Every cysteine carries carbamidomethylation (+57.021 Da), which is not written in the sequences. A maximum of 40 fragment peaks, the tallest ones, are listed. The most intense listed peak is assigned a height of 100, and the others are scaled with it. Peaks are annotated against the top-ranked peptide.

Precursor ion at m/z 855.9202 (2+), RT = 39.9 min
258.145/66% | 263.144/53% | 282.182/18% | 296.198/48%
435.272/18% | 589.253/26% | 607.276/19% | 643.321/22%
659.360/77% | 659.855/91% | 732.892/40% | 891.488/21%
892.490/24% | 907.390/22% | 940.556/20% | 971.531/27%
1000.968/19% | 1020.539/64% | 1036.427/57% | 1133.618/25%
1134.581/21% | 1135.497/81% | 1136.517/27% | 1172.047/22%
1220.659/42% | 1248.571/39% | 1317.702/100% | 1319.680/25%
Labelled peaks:
435.272 → y3 +FLR
891.488 → y7
1020.539 → y8 +E
1133.618 → y9 +L
1220.659 → y10 +S
1317.702 → y11 +P
659.360 → y11^2
732.892 → y12^2 +F
659.855 → y11^2 isotope
Proposed peptide: MDFPSLEEEVVFLR [0.99]
PTMs: none
Calculated monoisotopic mass: 1709.8335 Da
Error: -4.4 ppm
Explained intensity: 43%
Cleavages seen: 7 of 13
Measured neutral mass: 1709.826 Da
Residues whose order the peaks leave open: M1-D2, E8-V11, F12-R14

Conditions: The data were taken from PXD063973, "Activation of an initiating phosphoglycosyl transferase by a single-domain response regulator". Species sampled: Myxococcus xanthus DK 1622. The sample: strain: DK1622 background; material: cells. The peptides come from proteins digested with trypsin. Which instrument and fragmentation? Orbitrap Exploris 480 and HCD.